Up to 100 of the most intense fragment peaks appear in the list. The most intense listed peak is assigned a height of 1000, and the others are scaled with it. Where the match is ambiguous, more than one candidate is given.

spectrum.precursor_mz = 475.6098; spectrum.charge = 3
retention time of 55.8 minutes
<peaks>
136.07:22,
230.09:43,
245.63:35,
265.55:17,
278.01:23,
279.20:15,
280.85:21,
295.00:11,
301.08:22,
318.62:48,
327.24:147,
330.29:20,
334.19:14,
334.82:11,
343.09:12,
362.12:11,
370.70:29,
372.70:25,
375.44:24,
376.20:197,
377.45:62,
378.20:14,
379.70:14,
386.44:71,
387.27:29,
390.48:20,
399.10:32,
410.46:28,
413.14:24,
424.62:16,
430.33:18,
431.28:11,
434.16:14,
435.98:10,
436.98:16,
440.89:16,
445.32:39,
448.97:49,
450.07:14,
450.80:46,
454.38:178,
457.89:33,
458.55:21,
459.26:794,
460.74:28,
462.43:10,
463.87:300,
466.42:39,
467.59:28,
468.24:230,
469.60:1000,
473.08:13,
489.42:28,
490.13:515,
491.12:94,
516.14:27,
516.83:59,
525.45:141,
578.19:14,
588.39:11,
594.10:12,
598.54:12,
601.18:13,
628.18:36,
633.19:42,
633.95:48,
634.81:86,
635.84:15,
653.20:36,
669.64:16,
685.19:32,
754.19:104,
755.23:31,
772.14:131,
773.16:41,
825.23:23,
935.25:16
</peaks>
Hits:
  [TMT6plex]-NLDLSYNK[TMT6plex] (prob. 0.95)
Formula: C58[13C]8H107N13[15N]2O19
Calculated mass: 1423.8077 Da
Bond coverage: 4 of 7
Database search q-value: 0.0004
Species: Mus musculus
Observed mass: 1423.808 Da
Assigned peaks: 136.07 = imm Y | 327.24 = y3^2+ | 370.70 = y4^2+ | 376.20 = y1 | 459.26 = b6-18^2+ | 468.24 = b6^2+ | 469.60 = prec-18^3+ | 490.13 = y2 | 491.12 = y2 13C | 525.45 = b7^2+ | 653.20 = y3 | 685.19 = b4 | 754.19 = b5-18 | 755.23 = b5-18 13C | 772.14 = b5 | 773.16 = b5 13C

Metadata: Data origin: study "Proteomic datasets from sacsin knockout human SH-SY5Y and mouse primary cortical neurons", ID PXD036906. Material from Mus musculus was analysed. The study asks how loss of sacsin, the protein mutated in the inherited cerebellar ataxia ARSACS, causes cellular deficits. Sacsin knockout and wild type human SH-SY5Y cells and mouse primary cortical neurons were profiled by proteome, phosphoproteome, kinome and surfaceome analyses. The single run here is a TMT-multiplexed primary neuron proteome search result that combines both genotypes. enzyme=trypsin. The peptide ions were fragmented by CID. Fragment masses are of low resolution, good to about 0.5 m/z.